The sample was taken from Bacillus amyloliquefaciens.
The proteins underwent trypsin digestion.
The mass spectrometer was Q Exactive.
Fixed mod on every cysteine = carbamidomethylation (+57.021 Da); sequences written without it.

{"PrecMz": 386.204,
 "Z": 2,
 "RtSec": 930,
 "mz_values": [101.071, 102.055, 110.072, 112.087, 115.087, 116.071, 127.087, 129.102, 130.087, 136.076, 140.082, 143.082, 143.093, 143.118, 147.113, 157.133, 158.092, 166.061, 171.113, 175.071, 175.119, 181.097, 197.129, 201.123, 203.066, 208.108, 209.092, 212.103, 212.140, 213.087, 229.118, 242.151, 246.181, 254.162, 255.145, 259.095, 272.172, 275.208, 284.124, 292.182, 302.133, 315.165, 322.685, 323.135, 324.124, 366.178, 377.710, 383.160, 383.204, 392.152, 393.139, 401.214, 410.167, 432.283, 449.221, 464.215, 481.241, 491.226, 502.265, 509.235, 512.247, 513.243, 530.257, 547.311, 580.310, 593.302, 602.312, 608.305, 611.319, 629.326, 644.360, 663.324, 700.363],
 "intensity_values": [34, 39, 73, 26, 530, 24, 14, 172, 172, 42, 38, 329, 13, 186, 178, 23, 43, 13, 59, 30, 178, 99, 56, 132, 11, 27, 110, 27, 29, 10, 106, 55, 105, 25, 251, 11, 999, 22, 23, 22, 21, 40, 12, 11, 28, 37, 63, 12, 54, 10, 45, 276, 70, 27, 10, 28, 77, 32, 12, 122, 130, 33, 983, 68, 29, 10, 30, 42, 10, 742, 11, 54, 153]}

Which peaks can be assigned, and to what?
y1 175.119, y2 272.172, y3 401.214, y4 530.257, y5 629.326, y5++ 315.165, y6 700.363, b2 143.082, b3 242.151, y1-NH3 158.092, y2-H2O 254.162, y2-NH3 255.145, y3-H2O 383.204, y4-H2O 512.247, y5-H2O 611.319, a2 115.087, AV-CO internal 143.118, AV internal 171.113, VE-CO internal 201.123, VE internal 229.118, EE internal 259.095, imm(E) 102.055, imm(R-NH3) 112.087

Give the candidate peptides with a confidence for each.
1) AAVEEPR, probability 99%

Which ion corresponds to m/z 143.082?
At m/z 143.082 the ion is b2, which denotes the first 2 residues (AA), charge 1+.